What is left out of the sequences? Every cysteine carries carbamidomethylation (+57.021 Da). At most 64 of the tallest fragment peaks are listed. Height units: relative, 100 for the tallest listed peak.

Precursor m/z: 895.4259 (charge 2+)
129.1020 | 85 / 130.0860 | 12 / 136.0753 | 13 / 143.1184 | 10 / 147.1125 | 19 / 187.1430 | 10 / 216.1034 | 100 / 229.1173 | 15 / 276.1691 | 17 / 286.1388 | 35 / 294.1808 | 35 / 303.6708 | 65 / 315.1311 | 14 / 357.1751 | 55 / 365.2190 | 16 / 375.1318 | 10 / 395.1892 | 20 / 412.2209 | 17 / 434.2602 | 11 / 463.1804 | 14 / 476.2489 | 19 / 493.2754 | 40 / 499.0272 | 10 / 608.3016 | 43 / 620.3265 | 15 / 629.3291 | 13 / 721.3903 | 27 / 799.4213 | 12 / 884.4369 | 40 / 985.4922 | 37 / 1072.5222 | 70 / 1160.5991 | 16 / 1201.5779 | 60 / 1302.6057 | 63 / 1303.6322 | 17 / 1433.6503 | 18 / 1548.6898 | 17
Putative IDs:
1) AGLDMTESTYIDQAFK 0.45
2) AGLDMTESTYLDQAFK 0.45
Labelled peaks for the first candidate:
- y1 +K, 147.1125
- y2 +F, 294.1808
- y3 +A, 365.2190
- y4 +Q, 493.2754
- y5 +D, 608.3016
- y6 +I, 721.3903
- y7 +Y, 884.4369
- y8 +T, 985.4922
- y9 +S, 1072.5222
- y10 +E, 1201.5779
- y11 +T, 1302.6057
- y12 +M, 1433.6503
- y13 +D, 1548.6898
- b4, 357.1751
- y1-H2O, 129.1020
- y1-NH3, 130.0860
- y2-H2O, 276.1691
- y4-NH3, 476.2489
- internal-LD, 229.1173
- internal-GLD, 286.1388
- internal-DQA, 315.1311
- Y immonium, 136.0753

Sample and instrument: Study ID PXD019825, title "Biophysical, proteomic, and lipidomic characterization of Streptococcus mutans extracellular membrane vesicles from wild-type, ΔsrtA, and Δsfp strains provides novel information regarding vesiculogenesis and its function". Species: Streptococcus mutans serotype C. The sample: material: cytoplasmic membrane; medium: Terleckyj defined medium; genotype: wild type. Proteolytic enzyme: trypsin. Spectrometer: Q Exactive HF.